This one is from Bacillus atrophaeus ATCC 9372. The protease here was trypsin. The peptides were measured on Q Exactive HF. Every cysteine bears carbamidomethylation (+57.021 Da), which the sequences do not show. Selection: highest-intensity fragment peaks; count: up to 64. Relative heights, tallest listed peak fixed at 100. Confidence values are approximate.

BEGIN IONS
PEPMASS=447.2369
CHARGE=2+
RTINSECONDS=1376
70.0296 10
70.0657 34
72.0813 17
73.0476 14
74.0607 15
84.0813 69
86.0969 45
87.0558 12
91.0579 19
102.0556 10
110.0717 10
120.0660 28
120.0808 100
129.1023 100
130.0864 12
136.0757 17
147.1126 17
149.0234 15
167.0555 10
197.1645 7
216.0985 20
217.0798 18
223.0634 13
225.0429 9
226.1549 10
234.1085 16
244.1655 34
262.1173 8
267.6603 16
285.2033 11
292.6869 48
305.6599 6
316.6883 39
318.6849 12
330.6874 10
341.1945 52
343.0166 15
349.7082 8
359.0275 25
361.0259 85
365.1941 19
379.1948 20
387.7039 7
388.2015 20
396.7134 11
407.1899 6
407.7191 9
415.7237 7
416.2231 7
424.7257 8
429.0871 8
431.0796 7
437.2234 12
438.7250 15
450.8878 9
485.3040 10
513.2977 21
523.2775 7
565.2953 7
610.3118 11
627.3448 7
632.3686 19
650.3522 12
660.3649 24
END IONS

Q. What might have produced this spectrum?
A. RKPMFNT
P(correct): 95%
Also possible: none

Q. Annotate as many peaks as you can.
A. 70.0657 (immonium P); 74.0607 (immonium T); 84.0813 (immonium K-NH3); 87.0558 (immonium N); 102.0556 (y1-H2O); 120.0660 (y1); 120.0808 (immonium F); 216.0985 (y2-H2O); 217.0798 (y2-NH3); 234.1085 (y2); 285.2033 (b2); 330.6874 (b5++); 379.1948 (b6-NH3++); 387.7039 (b6++); 438.7250 (prec-NH3++); 485.3040 (a4); 513.2977 (b4); 632.3686 (a5); 660.3649 (b5)

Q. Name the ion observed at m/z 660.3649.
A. The peak at m/z 660.3649 is b5: the first 5 residues (RKPMF), charge 1+.